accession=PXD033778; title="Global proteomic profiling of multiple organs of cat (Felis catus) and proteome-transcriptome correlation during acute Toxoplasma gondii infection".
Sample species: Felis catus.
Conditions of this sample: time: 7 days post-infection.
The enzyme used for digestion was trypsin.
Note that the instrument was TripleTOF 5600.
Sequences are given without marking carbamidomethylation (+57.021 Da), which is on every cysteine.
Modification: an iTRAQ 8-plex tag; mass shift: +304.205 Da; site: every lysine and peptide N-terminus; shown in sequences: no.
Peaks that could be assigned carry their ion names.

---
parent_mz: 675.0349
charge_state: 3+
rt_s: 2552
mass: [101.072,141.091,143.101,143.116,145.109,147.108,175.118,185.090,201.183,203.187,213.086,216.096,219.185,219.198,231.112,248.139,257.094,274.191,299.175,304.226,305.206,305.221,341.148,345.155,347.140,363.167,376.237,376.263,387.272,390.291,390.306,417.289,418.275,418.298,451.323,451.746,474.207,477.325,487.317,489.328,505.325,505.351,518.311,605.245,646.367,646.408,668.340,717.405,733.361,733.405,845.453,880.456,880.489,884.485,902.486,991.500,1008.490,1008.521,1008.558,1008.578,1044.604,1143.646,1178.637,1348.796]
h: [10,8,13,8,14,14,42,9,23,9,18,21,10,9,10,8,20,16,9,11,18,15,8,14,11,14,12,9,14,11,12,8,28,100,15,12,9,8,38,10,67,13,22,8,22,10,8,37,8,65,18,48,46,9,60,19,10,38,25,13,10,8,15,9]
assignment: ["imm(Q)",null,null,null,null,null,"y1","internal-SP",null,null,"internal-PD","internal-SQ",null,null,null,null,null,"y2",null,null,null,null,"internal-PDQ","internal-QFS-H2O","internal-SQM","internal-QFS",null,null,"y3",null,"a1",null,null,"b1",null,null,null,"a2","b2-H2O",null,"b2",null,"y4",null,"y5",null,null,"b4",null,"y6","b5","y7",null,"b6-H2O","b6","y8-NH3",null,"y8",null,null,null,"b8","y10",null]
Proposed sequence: ISPDQGLQFSQMLVR (near certain, 99%)
Modified residues: only the fixed ones | Molecular formula: C82[13C]7H147N24[15N]O26S | Calculated monoisotopic mass: 2022.0875 Da | Mass error: -2.3 ppm | Backbone bonds with an ion: 13 of 14 | Order not shown by the fragments: P3-D4